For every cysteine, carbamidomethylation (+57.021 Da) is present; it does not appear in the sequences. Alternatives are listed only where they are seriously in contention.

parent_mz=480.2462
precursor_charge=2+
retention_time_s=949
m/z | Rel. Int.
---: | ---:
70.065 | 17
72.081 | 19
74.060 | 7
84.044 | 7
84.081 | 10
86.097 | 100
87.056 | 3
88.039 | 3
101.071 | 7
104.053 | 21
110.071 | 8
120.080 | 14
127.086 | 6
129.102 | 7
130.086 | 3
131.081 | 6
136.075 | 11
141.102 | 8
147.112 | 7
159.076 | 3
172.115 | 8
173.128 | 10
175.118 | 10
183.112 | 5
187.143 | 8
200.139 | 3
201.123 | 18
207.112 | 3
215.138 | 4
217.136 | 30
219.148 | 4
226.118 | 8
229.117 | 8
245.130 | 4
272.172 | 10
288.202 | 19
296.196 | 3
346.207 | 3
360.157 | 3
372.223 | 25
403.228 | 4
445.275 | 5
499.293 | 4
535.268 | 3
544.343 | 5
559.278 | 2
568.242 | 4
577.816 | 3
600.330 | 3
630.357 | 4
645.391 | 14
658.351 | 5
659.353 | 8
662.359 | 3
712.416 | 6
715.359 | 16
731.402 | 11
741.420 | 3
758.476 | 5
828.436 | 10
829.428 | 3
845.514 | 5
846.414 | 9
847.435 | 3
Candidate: MLDLDPQK 0.99
Formula: C41H70N10O14S
Calculated monoisotopic mass: 958.4794 Da
Error: -1.6 ppm
Backbone bonds with an ion: 5 of 7
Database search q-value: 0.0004
Protein: Acetyl-CoA acetyltransferase, mitochondrial (ACAT1, A0A8C0YWR8)
Residues: 372-379
Precursor neutral mass: 958.478 Da
Order not fixed by the main ion series: L4-D5, P6-Q7
Explained peaks:
147.112: y(1)
372.223: y(3)
600.330: y(5)
715.359: y(6)
828.436: y(7)
245.130: b(2)
360.157: b(3)
129.102: y(1)-H2O
130.086: y(1)-NH3
217.136: a(2)
201.123: internal LD-CO
226.118: internal PQ
229.117: internal LD
70.065: immonium P
84.044: immonium Q-NH3
84.081: immonium K-NH3
86.097: immonium L/I
88.039: immonium D
101.071: immonium Q
104.053: immonium M

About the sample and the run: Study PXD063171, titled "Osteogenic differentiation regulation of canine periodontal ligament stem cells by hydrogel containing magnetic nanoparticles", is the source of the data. This one is from Canis lupus lupus. The sample: material: periodontal ligament stem cells. Protease used: trypsin. What were the spectra measured on? Q Exactive.